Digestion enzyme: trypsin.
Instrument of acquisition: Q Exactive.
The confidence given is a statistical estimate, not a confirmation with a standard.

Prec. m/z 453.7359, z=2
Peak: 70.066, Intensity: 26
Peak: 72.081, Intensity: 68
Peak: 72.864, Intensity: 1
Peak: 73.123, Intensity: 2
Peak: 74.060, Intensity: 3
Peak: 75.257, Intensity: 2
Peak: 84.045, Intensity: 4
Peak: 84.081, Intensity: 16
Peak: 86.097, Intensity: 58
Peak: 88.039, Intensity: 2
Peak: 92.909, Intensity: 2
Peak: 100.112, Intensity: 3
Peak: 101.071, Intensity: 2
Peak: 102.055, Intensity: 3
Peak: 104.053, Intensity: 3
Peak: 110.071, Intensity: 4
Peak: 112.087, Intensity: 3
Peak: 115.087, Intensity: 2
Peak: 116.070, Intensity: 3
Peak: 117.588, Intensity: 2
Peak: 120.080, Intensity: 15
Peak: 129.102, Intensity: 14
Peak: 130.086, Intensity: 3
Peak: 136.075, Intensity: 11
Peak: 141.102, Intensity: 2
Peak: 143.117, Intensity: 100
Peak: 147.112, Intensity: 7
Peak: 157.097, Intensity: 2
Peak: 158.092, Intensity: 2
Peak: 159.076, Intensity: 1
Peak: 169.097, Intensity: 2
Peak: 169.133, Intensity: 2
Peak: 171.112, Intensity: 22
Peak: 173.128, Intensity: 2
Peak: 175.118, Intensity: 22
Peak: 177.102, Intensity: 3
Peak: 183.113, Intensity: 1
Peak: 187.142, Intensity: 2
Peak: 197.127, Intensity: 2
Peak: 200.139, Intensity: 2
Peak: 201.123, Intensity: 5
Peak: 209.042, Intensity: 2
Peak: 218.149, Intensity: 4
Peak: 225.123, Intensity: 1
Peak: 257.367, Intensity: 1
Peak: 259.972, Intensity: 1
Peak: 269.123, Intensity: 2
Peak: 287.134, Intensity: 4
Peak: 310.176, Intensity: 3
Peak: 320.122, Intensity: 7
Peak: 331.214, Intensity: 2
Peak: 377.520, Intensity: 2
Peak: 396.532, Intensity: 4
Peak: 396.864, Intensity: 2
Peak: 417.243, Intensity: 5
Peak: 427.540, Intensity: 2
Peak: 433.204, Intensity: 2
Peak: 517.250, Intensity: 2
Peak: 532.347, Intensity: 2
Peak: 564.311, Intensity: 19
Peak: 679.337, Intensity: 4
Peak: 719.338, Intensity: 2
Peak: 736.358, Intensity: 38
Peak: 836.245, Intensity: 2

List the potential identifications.
#1 AVGDFLER 99%

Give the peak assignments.
ion	m/z
y1 +R	175.118
y3 +LE	417.243
y4 +F	564.311
y5 +D	679.337
y6 +G	736.358
b2 +AV	171.112
y1-NH3	158.092
y2-NH3	287.134
y6-NH3	719.338
a2	143.117
a3	200.139
VG-CO internal	129.102
VG internal	157.097
GDF internal	320.122
GDFL internal	433.204
imm V	72.081
imm E-H2O	84.045
imm L/I	86.097
imm D	88.039
imm E	102.055
imm R-NH3	112.087
imm F	120.080